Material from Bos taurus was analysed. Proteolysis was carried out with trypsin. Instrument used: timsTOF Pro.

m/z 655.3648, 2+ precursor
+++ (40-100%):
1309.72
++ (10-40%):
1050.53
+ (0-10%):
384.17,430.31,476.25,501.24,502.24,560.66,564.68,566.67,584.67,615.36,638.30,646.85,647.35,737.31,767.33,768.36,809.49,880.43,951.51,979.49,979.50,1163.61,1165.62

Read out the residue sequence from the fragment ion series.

With a charge of 2+, the precursor at m/z 655.3648 amounts to 1308.715 Da as a neutral molecule.

b series from the N-terminal end, starting value H+ (1.007):
b? 501.24: +500.23 = an unread stretch
b? 638.30: +137.06 = H
b? 767.33: +129.03 = E
b? 880.43: +113.10 = L/I
b? 979.49: +99.06 = V
b? 1050.53: +71.04 = A
b? 1163.61: +113.08 = L/I
The whole peptide (MH+ - H2O) lies 128.10 above the last b ion, matching K

These steps get as far as [gap 500.23]HELVALK, leaving the gaps open. Each L may be isoleucine.

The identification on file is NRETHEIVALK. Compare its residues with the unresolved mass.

Gap 500.23 -> NRET (500.234)
Total: 1308.715 Da calculated, 1308.715 Da from the precursor.

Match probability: 0.99
Peak assignments: 384.17 (b6²⁺) | 430.31 (y4) | 501.24 (b4) | 638.30 (b5) | 646.85 (prec-NH3²⁺) | 647.35 (prec-NH3²⁺ 13C) | 767.33 (b6) | 809.49 (y7) | 880.43 (b7) | 951.51 (a8) | 979.49 (b8) | 1050.53 (b9) | 1163.61 (b10) | 1309.72 (prec)